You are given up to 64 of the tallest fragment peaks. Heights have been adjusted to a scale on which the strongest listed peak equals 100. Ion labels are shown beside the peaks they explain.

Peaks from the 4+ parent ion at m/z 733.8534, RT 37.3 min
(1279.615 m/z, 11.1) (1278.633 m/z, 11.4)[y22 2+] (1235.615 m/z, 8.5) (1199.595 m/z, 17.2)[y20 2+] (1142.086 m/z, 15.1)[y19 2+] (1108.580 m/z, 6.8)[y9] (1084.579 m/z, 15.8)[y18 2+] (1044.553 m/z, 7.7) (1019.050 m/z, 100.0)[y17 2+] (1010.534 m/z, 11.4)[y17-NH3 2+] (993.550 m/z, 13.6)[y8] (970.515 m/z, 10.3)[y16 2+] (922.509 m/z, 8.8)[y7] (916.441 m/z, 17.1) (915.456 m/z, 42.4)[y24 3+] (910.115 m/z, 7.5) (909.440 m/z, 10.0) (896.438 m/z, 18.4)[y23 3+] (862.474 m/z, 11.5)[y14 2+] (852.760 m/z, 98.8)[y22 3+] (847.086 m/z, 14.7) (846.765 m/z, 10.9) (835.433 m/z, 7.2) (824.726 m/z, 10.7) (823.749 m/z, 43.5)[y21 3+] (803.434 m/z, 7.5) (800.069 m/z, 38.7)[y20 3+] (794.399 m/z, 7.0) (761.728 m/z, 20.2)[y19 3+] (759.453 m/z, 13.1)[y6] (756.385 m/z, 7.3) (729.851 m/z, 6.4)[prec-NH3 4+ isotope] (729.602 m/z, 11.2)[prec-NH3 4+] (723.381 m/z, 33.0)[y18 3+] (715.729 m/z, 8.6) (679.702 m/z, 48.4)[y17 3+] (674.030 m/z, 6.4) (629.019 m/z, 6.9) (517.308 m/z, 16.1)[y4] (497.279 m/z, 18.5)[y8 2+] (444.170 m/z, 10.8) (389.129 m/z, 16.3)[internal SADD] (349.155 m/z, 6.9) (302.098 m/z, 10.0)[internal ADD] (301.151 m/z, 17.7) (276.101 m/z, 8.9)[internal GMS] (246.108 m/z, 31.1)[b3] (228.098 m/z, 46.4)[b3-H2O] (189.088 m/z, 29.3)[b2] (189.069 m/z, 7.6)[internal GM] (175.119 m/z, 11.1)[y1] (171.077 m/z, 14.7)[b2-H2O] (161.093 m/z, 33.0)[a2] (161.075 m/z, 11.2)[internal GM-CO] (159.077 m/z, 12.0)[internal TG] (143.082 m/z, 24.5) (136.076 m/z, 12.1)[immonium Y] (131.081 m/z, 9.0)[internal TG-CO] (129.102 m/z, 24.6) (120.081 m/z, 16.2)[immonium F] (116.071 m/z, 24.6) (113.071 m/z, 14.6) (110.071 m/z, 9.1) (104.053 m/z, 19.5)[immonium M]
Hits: {"STGMSADDMPSEFRKALDAYNKTLQR": "99%"}
Formula: C123H198N36O43S2
Calculated mass: 2931.3855 Da
Error: -0.3 ppm
Matched intensity: 77%
Cleavages seen: 16 of 25
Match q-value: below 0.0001
Taxon: Akkermansia muciniphila
Residues whose order the peaks leave open: S1-T2, S11-E12, F13-L17, N21-K22, T23-Q25

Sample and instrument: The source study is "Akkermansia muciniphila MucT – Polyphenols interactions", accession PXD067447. The sample was prepared from Akkermansia muciniphila ATCC BAA-835. Proteolytic enzyme: trypsin. Data were collected with HCD fragmentation on Orbitrap Exploris 480.